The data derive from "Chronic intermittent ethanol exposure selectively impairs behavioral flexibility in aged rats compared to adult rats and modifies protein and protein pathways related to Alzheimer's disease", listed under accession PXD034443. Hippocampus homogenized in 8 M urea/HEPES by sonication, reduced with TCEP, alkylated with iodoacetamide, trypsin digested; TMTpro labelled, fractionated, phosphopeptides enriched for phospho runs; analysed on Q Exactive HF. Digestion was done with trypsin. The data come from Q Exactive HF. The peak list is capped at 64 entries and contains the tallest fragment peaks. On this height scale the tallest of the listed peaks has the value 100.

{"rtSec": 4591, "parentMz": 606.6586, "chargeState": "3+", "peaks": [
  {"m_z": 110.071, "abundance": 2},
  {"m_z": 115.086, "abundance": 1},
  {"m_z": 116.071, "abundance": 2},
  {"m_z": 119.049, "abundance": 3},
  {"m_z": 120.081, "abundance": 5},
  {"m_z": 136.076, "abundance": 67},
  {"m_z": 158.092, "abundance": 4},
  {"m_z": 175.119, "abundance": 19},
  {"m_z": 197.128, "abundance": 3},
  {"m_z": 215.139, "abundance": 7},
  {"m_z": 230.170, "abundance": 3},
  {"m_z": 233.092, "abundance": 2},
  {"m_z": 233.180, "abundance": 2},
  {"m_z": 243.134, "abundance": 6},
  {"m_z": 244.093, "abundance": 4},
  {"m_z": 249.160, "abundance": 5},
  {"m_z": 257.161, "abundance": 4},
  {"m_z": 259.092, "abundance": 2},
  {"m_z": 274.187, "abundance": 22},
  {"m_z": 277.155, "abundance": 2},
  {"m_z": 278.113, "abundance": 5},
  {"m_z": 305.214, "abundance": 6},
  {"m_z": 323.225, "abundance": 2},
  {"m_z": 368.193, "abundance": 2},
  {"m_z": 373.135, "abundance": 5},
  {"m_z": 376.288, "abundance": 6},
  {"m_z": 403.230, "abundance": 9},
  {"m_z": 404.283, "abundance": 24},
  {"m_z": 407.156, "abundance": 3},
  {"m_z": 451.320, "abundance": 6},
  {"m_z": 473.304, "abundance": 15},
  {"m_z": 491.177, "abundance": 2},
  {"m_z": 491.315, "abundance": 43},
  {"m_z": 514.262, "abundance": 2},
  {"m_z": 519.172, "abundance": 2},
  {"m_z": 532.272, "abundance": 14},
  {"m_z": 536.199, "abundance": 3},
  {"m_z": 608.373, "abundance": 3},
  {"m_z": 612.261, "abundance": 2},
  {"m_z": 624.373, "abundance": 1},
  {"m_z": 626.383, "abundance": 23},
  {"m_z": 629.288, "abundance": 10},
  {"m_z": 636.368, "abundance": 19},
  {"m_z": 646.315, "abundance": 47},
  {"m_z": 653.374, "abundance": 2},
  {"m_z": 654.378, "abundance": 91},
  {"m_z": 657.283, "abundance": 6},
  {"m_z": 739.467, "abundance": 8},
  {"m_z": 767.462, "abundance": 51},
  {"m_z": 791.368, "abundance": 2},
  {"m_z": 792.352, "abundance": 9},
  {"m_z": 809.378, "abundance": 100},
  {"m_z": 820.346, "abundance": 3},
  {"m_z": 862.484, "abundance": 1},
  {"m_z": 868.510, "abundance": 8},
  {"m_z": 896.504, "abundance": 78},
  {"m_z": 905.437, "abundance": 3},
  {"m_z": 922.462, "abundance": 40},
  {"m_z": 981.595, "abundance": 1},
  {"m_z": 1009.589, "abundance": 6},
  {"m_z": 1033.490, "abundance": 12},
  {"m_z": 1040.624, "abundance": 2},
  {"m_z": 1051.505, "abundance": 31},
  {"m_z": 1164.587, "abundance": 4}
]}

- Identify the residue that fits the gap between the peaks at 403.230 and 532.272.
  gap=129.042; residue=glutamate (E); residue mass=129.043

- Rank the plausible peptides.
  (+304.21)-VSYLEIYNEEVR (secure)

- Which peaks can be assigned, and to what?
  y6: 809.378
b3: 654.378
b5: 896.504
Y immonium: 136.076
b4: 767.462
y5: 646.315
b2: 491.315
y7: 922.462
y8: 1051.505
b1: 404.283
a3: 626.383
y2: 274.187
y1: 175.119
b3-18: 636.368
b2-18: 473.304
y4: 532.272
y8-18: 1033.490
y5-17: 629.288
y6-17: 792.352
y3: 403.230
a5: 868.510
a4: 739.467
int LE-28: 215.139
int LE: 243.134
b6: 1009.589
a1: 376.288
tag ion: 305.214
int YL-28: 249.160
int YN: 278.113
int NEE: 373.135
y2-17: 257.161
int NE: 244.093
y1-17: 158.092
y9: 1164.587
int YNE: 407.156
int YNEE: 536.199
y7-17: 905.437
y4-18: 514.262
int YL: 277.155
int EE: 259.092
y6-18: 791.368
a6: 981.595

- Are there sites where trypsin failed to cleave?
  None were missed.

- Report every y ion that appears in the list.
  y1, y2, y3, y4, y5, y6, y7, y8 and y9.

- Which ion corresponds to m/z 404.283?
  m/z 404.283: b1, the first residue (V), charge 1+.

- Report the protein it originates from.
  Kinesin-like protein (Kif3a, A0A8I6AP89), residues 147 to 158; it is shared, with other genes numbering 1.